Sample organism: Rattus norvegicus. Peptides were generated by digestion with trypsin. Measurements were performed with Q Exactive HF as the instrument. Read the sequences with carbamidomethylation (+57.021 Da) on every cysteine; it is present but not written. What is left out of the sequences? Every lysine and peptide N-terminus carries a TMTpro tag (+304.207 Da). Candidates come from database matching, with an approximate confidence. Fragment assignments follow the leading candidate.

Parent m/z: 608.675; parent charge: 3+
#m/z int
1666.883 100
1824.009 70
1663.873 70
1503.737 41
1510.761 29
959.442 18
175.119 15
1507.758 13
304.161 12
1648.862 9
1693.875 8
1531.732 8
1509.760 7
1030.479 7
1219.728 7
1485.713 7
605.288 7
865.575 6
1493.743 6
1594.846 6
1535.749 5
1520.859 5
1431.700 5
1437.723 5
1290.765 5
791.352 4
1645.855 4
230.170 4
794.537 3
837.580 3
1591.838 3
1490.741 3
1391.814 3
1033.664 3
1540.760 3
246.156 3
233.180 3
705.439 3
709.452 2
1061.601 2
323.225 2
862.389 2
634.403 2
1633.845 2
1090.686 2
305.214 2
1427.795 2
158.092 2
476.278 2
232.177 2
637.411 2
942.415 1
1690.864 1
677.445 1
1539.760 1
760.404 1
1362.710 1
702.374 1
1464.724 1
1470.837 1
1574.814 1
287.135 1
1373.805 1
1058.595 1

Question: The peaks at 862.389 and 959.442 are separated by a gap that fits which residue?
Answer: The separation is 97.053, consistent with proline (P) at residue mass 97.053.

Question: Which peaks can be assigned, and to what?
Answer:
mz,ion
175.119,y1
304.161,y2
605.288,y5
791.352,y7
862.389,y8
959.442,y9
1030.479,y10
794.537,b2
865.575,b3
1033.664,b5
1090.686,b6
1219.728,b7
1290.765,b8
1391.814,b9
1520.859,b10
158.092,y1-NH3
287.135,y2-NH3
942.415,y9-NH3
1373.805,b9-H2O
837.580,a3
1824.009,precursor
305.214,tag ion

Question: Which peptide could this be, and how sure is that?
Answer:
  GKAPAGEATEER [0.99]

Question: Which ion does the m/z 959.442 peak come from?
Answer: The ion y9 gives the peak at m/z 959.442; it corresponds to the last 9 residues (PAGEATEER), charge 1+.